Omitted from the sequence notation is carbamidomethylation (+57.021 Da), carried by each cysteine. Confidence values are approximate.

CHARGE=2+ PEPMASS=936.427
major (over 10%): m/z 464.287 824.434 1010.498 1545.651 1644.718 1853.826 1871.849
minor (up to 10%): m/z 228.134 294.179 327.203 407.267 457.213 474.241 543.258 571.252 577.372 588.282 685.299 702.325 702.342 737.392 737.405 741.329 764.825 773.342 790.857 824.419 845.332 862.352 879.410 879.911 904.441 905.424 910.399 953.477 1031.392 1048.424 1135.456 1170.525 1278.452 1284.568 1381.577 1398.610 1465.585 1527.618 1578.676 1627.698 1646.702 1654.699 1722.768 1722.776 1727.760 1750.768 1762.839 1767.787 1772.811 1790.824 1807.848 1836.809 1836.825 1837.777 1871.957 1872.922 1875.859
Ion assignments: y2 at 294.179, y3 at 407.267, y4 at 464.287, y5 at 577.372, y6 at 737.405, y7 at 824.434, y8 at 953.477, y9 at 1010.498, y10 at 1170.525, y11 at 1284.568, y12 at 1398.610, y13 at 1545.651, y13++ at 773.342, y14 at 1644.718, y15++ at 879.410, b2 at 228.134, b3 at 327.203, b4 at 474.241, b5 at 588.282, b6 at 702.325, b7 at 862.352, b9 at 1048.424, b10 at 1135.456, b13 at 1465.585, b14 at 1578.676, y12-NH3 at 1381.577, y13-H2O at 1527.618, y13-CH4SO++ at 741.329, y13-NH3++ at 764.825, y14-NH3 at 1627.698, b4-NH3 at 457.213, b5-NH3 at 571.252, b6-NH3 at 685.299, b7-NH3 at 845.332, b9-NH3 at 1031.392, b11-NH3 at 1278.452, p at 1871.849
Matches: {"NLVM[Oxidation]NNCGESCIGIFK": "high"}
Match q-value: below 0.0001
Neutral mass: 1870.839 Da

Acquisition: The sample was prepared from Chryseobacterium nematophagum. The sample: material: culture supernatant (secreted proteins); genotype: wild type; time: overnight culture; extract: TCA precipitation. Protease: trypsin. Acquired on timsTOF HT.